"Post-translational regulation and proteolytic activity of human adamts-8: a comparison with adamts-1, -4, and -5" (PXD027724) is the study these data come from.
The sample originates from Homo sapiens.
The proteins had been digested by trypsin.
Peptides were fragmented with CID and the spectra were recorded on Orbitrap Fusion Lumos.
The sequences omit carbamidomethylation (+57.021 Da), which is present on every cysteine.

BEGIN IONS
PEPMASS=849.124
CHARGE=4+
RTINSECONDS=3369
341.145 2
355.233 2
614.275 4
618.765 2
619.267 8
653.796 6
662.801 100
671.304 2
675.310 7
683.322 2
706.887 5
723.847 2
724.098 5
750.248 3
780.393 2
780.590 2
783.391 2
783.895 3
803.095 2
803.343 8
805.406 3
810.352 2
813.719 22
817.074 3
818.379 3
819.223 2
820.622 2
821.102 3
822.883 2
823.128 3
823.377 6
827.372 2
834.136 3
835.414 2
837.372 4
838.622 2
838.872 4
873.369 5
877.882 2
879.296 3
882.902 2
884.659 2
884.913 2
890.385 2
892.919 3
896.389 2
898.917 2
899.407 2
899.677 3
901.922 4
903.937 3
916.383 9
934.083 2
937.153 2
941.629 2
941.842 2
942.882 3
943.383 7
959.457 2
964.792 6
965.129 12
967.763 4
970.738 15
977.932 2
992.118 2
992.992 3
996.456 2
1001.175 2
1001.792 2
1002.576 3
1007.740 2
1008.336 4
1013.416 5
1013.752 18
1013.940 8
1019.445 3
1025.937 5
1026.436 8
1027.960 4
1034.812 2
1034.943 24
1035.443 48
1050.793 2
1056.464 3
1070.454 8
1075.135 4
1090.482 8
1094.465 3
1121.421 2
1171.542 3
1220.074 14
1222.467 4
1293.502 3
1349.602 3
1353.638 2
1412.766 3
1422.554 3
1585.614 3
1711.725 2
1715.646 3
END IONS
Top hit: no reliable match